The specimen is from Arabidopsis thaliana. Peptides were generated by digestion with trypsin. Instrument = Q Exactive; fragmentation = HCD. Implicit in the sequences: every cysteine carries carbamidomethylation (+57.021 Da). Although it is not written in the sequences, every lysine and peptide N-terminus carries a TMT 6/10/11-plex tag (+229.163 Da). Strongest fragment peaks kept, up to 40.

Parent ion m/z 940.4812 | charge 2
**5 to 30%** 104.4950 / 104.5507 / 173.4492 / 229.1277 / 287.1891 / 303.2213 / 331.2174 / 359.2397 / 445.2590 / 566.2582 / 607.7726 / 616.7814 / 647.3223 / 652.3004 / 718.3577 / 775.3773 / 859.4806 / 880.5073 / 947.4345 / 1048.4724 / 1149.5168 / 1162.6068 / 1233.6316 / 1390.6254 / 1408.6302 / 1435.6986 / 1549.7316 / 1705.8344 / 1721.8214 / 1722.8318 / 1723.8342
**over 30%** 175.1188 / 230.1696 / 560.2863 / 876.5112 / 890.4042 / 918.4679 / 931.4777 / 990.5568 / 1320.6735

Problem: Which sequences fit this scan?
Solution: TNDSAGDGTTTASILAR
Conf.: secure, 99%

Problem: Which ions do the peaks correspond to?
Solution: 175.1188 = y1; 359.2397 = y3; 990.5568 = y10; 1162.6068 = y12; 1233.6316 = y13; 1320.6735 = y14; 1435.6986 = y15; 1549.7316 = y16; 331.2174 = b1; 445.2590 = b2; 560.2863 = b3; 647.3223 = b4; 718.3577 = b5; 775.3773 = b6; 890.4042 = b7; 947.4345 = b8; 1048.4724 = b9; 1149.5168 = b10; 1408.6302 = b13; 1705.8344 = b16; 229.1277 = y2-NH3; 1390.6254 = b13-H2O; 303.2213 = a1; 931.4777 = p-H2O²⁺; 230.1696 = intact tag

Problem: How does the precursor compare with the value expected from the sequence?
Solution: The calculated value is m/z 940.4816, and the resulting error is -0.4 ppm.

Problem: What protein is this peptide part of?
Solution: Chaperonin 60 subunit alpha 1, chloroplastic (CPN60A1, P21238), residues 125 to 141 (shared; other genes: 1).

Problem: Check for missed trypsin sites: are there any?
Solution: Missed sites: 0.